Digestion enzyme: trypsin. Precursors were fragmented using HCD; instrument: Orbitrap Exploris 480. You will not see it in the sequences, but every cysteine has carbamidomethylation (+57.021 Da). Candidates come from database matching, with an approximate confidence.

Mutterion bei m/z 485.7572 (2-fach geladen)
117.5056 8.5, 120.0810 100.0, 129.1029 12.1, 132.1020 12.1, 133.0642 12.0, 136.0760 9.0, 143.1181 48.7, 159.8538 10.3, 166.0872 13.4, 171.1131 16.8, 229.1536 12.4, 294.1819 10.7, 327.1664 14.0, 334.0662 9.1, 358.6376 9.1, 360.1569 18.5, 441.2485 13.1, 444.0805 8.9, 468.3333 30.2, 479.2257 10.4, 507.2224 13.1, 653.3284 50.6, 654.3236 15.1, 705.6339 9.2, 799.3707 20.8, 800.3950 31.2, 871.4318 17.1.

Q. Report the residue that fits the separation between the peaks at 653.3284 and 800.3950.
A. The gap equals 147.0666 and corresponds to phenylalanine (F), which has a residue mass of 147.0684.

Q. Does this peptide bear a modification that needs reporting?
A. None to report.

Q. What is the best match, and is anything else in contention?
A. VAFPDFFK (0.99)

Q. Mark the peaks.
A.
F immonium 120.08
y1-18 129.10
a2 143.12
b2 171.11
y2 294.18
y5^2 327.17
internal FPD 360.16
y3 441.25
internal FPDF 507.22
y5 653.33
y6 800.40
y7 871.43